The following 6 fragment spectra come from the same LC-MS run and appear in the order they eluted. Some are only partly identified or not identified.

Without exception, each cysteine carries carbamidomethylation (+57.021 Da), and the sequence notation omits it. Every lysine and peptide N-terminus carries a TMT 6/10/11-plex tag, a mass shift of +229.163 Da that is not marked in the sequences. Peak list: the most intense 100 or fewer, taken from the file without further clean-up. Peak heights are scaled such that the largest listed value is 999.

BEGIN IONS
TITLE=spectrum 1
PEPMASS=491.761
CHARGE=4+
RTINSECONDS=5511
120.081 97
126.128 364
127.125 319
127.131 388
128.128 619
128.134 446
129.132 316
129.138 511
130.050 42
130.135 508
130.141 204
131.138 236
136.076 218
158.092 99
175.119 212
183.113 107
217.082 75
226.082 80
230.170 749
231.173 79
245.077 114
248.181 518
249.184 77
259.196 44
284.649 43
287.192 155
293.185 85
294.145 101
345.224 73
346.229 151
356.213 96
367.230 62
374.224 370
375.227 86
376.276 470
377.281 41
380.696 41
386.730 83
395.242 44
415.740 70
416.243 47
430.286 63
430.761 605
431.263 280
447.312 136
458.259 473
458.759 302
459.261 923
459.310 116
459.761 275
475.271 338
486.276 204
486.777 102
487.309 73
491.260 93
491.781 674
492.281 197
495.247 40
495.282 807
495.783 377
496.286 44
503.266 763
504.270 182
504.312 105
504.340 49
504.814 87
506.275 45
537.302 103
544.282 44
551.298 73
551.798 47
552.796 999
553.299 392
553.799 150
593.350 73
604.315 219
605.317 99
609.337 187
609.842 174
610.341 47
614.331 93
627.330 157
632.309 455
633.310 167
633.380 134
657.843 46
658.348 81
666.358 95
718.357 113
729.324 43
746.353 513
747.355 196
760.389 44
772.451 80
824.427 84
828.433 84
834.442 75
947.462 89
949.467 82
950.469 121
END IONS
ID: GSEENLDEAREQK with an M+1 precursor [99%]
Matched intensity: 68% | Cleavages seen: 11 of 12 | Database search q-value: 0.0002
Peak assignments: tag reporter (126.13), tag reporter (127.13), tag reporter (127.13), tag reporter (128.13), tag reporter (128.13), tag reporter (129.13), tag reporter (129.14), tag reporter (130.14), tag reporter (130.14), tag reporter (131.14), internal SE (217.08), whole tag (230.17), whole tag 13C (231.17), internal DE (245.08), a1 (259.20), b1 (287.19), a2 (346.23), b2-H2O (356.21), b2 (374.22), b2 13C (375.23), y1 (376.28), y1 13C (377.28), y4-NH3²⁺ (386.73), y4²⁺ (395.24), y5²⁺ (430.76), y5²⁺ 13C (431.26), a3 (475.27), y6-H2O²⁺ (486.28), y6-H2O²⁺ 13C (486.78), y2-NH3 (487.31), y6²⁺ (495.28), y6²⁺ 13C (495.78), y6²⁺ 13C2 (496.29), b3 (503.27), b3 13C (504.27), y7-NH3²⁺ (544.28), y7²⁺ (552.80), y7²⁺ 13C (553.30), y7²⁺ 13C2 (553.80), a4 (604.32), a4 13C (605.32), y8²⁺ (609.34), y8²⁺ 13C (609.84), y8²⁺ 13C2 (610.34), b4 (632.31), b4 13C (633.31), y3 (633.38), y9-NH3²⁺ (657.84), y9-NH3²⁺ 13C (658.35), y9²⁺ (666.36), a5 (718.36), b5-NH3 (729.32), b5 (746.35), b5 13C (747.36), y4-NH3 (772.45)

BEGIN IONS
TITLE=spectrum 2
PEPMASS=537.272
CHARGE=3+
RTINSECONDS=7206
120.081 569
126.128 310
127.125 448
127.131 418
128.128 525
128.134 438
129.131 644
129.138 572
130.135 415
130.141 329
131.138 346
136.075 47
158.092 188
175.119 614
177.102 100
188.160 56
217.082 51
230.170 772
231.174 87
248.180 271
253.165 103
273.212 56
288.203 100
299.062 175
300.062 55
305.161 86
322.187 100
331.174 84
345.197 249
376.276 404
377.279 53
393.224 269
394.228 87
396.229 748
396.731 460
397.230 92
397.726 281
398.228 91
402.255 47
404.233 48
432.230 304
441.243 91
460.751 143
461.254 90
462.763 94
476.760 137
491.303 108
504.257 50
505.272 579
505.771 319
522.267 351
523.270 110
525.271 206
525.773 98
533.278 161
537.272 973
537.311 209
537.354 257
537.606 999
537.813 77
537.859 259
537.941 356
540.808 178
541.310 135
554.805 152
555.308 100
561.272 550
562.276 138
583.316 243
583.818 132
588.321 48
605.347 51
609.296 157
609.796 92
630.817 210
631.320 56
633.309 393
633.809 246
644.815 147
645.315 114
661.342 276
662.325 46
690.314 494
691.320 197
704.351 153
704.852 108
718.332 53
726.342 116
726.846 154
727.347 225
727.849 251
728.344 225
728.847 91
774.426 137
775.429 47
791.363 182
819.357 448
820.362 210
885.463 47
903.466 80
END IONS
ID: DSEEEIREAFR [99%]
Matched intensity: 71% | Cleavages seen: 9 of 10 | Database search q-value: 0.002 | Cleavage: one end was not made by the enzyme
Peak assignments: immonium F (120.08), tag reporter (126.13), tag reporter (127.13), tag reporter (127.13), tag reporter (128.13), tag reporter (128.13), tag reporter (129.13), tag reporter (129.14), tag reporter (130.14), tag reporter (130.14), tag reporter (131.14), y1-NH3 (158.09), y1 (175.12), internal SE (217.08), whole tag (230.17), whole tag 13C (231.17), y2-NH3 (305.16), y2 (322.19), y5-NH3²⁺ (331.17), b1 (345.20), y3 (393.22), y3 13C (394.23), y6²⁺ (396.23), y6²⁺ 13C (396.73), y6²⁺ 13C2 (397.23), a2 (404.23), b2 (432.23), y7²⁺ (460.75), y7²⁺ 13C (461.25), y4-H2O (504.26), y4 (522.27), y4 13C (523.27), y8²⁺ (525.27), y8²⁺ 13C (525.77), a3 (533.28), prec³⁺ (537.27), prec³⁺ 13C (537.61), prec³⁺ 13C2 (537.94), b3 (561.27), b3 13C (562.28), b8²⁺ (609.30), b8²⁺ 13C (609.80), y10²⁺ (633.31), y10²⁺ 13C (633.81), b9²⁺ (644.82), b9²⁺ 13C (645.32), y5-NH3 (661.34), b4 (690.31), b4 13C (691.32), y6-NH3 (774.43), y6-NH3 13C (775.43), a5 (791.36), b5 (819.36), b5 13C (820.36), y7-NH3 (903.47)

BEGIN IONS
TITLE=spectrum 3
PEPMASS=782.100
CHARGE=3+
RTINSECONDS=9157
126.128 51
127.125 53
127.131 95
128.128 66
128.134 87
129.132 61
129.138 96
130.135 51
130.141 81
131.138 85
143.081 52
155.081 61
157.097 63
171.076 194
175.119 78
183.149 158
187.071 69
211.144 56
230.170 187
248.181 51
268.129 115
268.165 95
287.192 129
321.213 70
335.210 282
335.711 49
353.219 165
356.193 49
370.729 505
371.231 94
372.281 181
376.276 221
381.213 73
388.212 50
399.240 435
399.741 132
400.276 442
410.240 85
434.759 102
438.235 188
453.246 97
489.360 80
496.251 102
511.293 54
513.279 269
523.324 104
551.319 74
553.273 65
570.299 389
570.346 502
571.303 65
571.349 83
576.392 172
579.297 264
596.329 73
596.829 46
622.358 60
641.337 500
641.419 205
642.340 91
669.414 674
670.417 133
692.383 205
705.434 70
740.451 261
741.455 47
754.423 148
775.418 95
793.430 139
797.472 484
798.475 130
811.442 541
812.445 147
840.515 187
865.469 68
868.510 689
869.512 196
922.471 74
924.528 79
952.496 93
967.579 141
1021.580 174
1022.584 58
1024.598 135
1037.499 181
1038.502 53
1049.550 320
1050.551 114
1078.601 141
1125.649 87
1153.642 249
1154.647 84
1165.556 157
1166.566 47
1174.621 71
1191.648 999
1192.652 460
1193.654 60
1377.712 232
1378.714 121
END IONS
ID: GLP[+15.9949]GVAGAVGEP[+15.9949]GPLGIAGPP[+15.9949]GAR [75%] or something else [25%]
Peak assignments: tag reporter (126.13), tag reporter (127.13), tag reporter (127.13), tag reporter (128.13), tag reporter (128.13), tag reporter (129.13), tag reporter (129.14), tag reporter (130.14), tag reporter (130.14), tag reporter (131.14), internal P[+15.9949]G-CO (143.08), internal GP (155.08), internal GV (157.10), internal P[+15.9949]G (171.08), y1 (175.12), internal PL-CO (183.15), internal GE (187.07), internal PL (211.14), whole tag (230.17), internal P[+15.9949]GP (268.13), internal GPL (268.17), b1 (287.19), a2 (372.28), internal P[+15.9949]GPL (381.21), b2 (400.28), internal P[+15.9949]GPLG (438.24), y5-NH3 (496.25), y11²⁺ (511.29), y5 (513.28), internal P[+15.9949]GPLGI (551.32), y6-NH3 (553.27), y6 (570.30), b4 (570.35), y6 13C (571.30), b4 13C (571.35), y13²⁺ (596.33), y13²⁺ 13C (596.83), y7 (641.34), a5 (641.42), y7 13C (642.34), b5 (669.41), b5 13C (670.42), b6 (740.45), b6 13C (741.46), y8 (754.42), b7 (797.47), b7 13C (798.48), y9 (811.44), y9 13C (812.45), a8 (840.52), b8 (868.51), b8 13C (869.51), y10 (924.53), b9 (967.58), y11 (1021.58), y11 13C (1022.58), b10 (1024.60), y12 (1078.60), a11 (1125.65), b11 (1153.64), b11 13C (1154.65), y13-NH3 (1174.62), y13 (1191.65), y13 13C (1192.65), y13 13C2 (1193.65), y15 (1377.71), y15 13C (1378.71)

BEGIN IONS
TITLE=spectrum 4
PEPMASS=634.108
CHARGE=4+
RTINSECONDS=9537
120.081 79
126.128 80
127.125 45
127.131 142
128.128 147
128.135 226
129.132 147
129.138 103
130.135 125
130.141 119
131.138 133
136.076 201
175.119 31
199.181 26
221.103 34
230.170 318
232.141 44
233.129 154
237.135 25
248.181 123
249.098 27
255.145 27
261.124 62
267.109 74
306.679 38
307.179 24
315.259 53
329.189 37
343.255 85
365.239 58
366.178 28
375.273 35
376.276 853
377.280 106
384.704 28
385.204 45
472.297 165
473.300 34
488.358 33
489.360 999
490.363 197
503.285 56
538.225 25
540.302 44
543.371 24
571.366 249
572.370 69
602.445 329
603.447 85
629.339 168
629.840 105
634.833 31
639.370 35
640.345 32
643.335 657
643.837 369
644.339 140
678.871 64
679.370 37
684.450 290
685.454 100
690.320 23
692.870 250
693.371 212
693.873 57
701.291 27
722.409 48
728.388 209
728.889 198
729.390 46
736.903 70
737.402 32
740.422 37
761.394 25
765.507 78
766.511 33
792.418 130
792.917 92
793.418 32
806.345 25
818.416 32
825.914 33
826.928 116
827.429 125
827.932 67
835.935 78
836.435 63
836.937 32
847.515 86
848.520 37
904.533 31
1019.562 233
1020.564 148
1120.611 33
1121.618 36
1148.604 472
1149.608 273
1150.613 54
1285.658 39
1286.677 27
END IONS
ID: IEVLYGDEHVAQSPYILK with an M+1 precursor [99%]
Matched intensity: 86% | Cleavages seen: 17 of 17 | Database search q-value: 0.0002
Peak assignments: tag reporter (126.13), tag reporter (127.13), tag reporter (127.13), tag reporter (128.13), tag reporter (128.14), tag reporter (129.13), tag reporter (129.14), tag reporter (130.14), tag reporter (130.14), tag reporter (131.14), immonium Y (136.08), whole tag (230.17), internal PY-CO (233.13), internal HV (237.14), internal EH-H2O (249.10), internal PY (261.12), internal EH (267.11), a1 (315.26), b1 (343.26), internal EHV (366.18), y1 (376.28), y1 13C (377.28), b2 (472.30), b2 13C (473.30), y2 (489.36), y2 13C (490.36), a3 (543.37), b3 (571.37), b3 13C (572.37), y3 (602.45), y3 13C (603.45), b9²⁺ (643.34), b9²⁺ 13C (643.84), b9²⁺ 13C2 (644.34), b4 (684.45), b4 13C (685.45), b10²⁺ (692.87), b10²⁺ 13C (693.37), b10²⁺ 13C2 (693.87), b11²⁺ (728.39), b11²⁺ 13C (728.89), b11²⁺ 13C2 (729.39), y4 (765.51), y4 13C (766.51), b12²⁺ (792.42), b12²⁺ 13C (792.92), b12²⁺ 13C2 (793.42), b13-H2O²⁺ (826.93), b13-H2O²⁺ 13C (827.43), b13-H2O²⁺ 13C2 (827.93), b13²⁺ (835.94), b13²⁺ 13C (836.44), b13²⁺ 13C2 (836.94), b5 (847.52), b5 13C (848.52), b6 (904.53), b7 (1019.56), b7 13C (1020.56), a8 (1120.61), a8 13C (1121.62), b8 (1148.60), b8 13C (1149.61), b8 13C2 (1150.61), b9 (1285.66)

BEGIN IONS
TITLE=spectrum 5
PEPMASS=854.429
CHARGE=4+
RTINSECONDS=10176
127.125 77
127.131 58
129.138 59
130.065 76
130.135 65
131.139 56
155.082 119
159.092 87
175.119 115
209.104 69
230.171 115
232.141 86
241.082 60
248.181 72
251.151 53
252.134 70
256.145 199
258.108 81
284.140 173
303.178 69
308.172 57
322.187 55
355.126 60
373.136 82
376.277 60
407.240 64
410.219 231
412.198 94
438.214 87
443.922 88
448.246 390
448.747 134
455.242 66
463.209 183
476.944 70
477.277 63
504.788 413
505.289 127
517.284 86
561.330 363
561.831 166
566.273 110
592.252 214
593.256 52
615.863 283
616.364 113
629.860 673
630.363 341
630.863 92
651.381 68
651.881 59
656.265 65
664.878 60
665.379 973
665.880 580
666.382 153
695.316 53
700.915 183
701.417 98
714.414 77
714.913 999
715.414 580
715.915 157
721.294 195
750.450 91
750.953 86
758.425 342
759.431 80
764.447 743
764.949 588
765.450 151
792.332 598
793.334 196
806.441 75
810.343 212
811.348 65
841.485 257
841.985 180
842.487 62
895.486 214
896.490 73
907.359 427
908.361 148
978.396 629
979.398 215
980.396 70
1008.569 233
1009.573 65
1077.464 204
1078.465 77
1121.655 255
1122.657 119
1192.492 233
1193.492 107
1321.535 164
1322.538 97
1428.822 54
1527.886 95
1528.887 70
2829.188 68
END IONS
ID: GTELQHLLHAVVPGPWQEDVADAEECAGR with an M+1 precursor [99%]
Matched intensity: 88% | Cleavages seen: 22 of 28 | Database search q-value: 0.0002
Peak assignments: tag reporter (127.13), tag reporter (127.13), tag reporter (129.14), tag reporter (130.14), tag reporter (131.14), internal PG (155.08), immonium W (159.09), y1 (175.12), internal HA (209.10), whole tag (230.17), y2 (232.14), internal HL (251.15), internal PGP (252.13), internal PW-CO (256.15), internal QE (258.11), internal PW (284.14), y3 (303.18), internal HAV (308.17), internal LHA (322.19), internal QED-H2O (355.13), internal QED (373.14), internal HAVV (407.24), internal PWQ (412.20), internal PGPW (438.21), b10³⁺ (443.92), b6²⁺ (448.25), b6²⁺ 13C (448.75), y4 (463.21), b11³⁺ (476.94), b11³⁺ 13C (477.28), b7²⁺ (504.79), b7²⁺ 13C (505.29), b3 (517.28), b8²⁺ (561.33), b8²⁺ 13C (561.83), internal PGPWQ (566.27), y5 (592.25), y5 13C (593.26), b9²⁺ (629.86), b9²⁺ 13C (630.36), b9²⁺ 13C2 (630.86), internal PWQED (656.27), b10²⁺ (665.38), b10²⁺ 13C (665.88), b10²⁺ 13C2 (666.38), internal PGPWQE (695.32), b11²⁺ (714.91), b11²⁺ 13C (715.41), b11²⁺ 13C2 (715.92), y6 (721.29), b5 (758.43), b5 13C (759.43), b12²⁺ (764.45), b12²⁺ 13C (764.95), b12²⁺ 13C2 (765.45), y7 (792.33), y7 13C (793.33), b14²⁺ (841.49), b14²⁺ 13C (841.99), b14²⁺ 13C2 (842.49), b6 (895.49), b6 13C (896.49), y8 (907.36), y8 13C (908.36), y9 (978.40), y9 13C (979.40), y9 13C2 (980.40), b7 (1008.57), b7 13C (1009.57), y10 (1077.46), y10 13C (1078.47), b8 (1121.66), b8 13C (1122.66), y11 (1192.49), y11 13C (1193.49), y12 (1321.54), y12 13C (1322.54), b11 (1428.82), b12 (1527.89), b12 13C (1528.89)

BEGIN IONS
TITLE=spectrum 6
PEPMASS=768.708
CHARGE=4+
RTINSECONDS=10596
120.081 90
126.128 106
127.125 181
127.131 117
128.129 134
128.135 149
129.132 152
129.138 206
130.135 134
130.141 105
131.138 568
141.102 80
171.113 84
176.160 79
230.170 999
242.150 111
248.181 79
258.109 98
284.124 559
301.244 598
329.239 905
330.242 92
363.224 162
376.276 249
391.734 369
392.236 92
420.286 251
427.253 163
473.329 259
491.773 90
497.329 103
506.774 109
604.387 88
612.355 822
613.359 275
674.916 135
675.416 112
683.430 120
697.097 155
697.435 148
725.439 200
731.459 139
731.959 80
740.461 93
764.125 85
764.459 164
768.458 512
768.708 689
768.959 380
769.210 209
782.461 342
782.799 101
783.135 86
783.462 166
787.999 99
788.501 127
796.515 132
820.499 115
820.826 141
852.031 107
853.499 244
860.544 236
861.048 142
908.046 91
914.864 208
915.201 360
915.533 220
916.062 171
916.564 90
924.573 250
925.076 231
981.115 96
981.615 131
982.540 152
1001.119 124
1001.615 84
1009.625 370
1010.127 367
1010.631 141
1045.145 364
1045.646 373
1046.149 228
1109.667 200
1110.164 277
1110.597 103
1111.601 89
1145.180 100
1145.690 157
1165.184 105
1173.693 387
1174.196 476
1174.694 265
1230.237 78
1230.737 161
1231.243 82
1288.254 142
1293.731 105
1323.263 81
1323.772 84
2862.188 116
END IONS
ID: VPADLGAEAGLQQLLGALRELPRPK with an M+1 precursor [99%]
Matched intensity: 89% | Cleavages seen: 17 of 24 | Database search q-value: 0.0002
Peak assignments: tag reporter (126.13), tag reporter (127.13), tag reporter (127.13), tag reporter (128.13), tag reporter (128.14), tag reporter (129.13), tag reporter (129.14), tag reporter (130.14), tag reporter (130.14), tag reporter (131.14), internal LG (171.11), whole tag (230.17), internal LQ (242.15), internal GAE (258.11), internal PAD (284.12), a1 (301.24), b1 (329.24), b1 13C (330.24), y1 (376.28), y5²⁺ (420.29), y2 (473.33), b3 (497.33), b4 (612.36), b4 13C (613.36), y10-NH3²⁺ (674.92), y10-NH3²⁺ 13C (675.42), y10²⁺ (683.43), y17³⁺ (697.10), y17³⁺ 13C (697.44), b5 (725.44), y11-NH3²⁺ (731.46), y11-NH3²⁺ 13C (731.96), prec⁴⁺ (768.46), prec⁴⁺ 13C (768.71), prec⁴⁺ 13C2 (768.96), prec⁴⁺ 13C3 (769.21), b6 (782.46), b6 13C (783.46), y12-NH3²⁺ (788.00), y12-NH3²⁺ 13C (788.50), y12²⁺ (796.52), y21³⁺ (820.50), y21³⁺ 13C (820.83), y13-NH3²⁺ (852.03), b7 (853.50), y13²⁺ (860.54), y13²⁺ 13C (861.05), y24³⁺ (914.86), y24³⁺ 13C (915.20), y24³⁺ 13C2 (915.53), y14-NH3²⁺ (916.06), y14-NH3²⁺ 13C (916.56), y14²⁺ (924.57), y14²⁺ 13C (925.08), y15²⁺ (981.12), y15²⁺ 13C (981.62), b8 (982.54), y16-NH3²⁺ (1001.12), y16-NH3²⁺ 13C (1001.62), y16²⁺ (1009.63), y16²⁺ 13C (1010.13), y16²⁺ 13C2 (1010.63), y17²⁺ (1045.15), y17²⁺ 13C (1045.65), y17²⁺ 13C2 (1046.15), y18²⁺ (1109.67), y18²⁺ 13C (1110.16), b10 (1110.60), b10 13C (1111.60), y19²⁺ (1145.18), y19²⁺ 13C (1145.69), y20-NH3²⁺ (1165.18), y20²⁺ (1173.69), y20²⁺ 13C (1174.20), y20²⁺ 13C2 (1174.69), y21²⁺ (1230.24), y21²⁺ 13C (1230.74), y21²⁺ 13C2 (1231.24), y23²⁺ (1323.26), y23²⁺ 13C (1323.77)

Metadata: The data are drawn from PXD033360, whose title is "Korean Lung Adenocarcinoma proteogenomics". The biological material was derived from Homo sapiens. Sample conditions: material: lung tissue; clinical group: never-smoker lung adenocarcinoma without EGFR or ALK alteration; extract: tryptic peptides, high-pH reversed-phase fraction, global proteome; fraction: 24. Digestion protease: trypsin. Acquisition: HCD on Q Exactive.